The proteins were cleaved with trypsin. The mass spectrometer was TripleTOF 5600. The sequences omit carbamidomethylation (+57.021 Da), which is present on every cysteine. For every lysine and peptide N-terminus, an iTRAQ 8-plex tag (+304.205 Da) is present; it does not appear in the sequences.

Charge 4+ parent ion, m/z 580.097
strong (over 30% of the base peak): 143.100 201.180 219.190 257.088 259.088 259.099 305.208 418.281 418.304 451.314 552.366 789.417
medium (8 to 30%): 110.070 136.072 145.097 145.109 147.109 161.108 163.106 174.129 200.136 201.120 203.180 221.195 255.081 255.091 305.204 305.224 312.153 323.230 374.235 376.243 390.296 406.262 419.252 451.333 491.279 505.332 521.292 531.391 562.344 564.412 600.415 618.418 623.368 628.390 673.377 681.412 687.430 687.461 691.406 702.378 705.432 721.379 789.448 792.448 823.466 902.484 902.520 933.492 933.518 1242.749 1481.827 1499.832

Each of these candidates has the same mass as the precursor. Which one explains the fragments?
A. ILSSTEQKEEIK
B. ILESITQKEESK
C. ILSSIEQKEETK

Final answer: C, ILSSIEQKEETK.

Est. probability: 0.99
Assigned peaks: {"a1": 390.296, "b1": 418.304, "y1": 451.314, "b2": 531.391, "y2": 552.366, "b3": 618.418, "y3": 681.412, "b4-H2O": 687.430, "b4": 705.432, "y4-H2O": 792.448, "y5": 1242.749, "y7-H2O": 1481.827, "y7": 1499.832}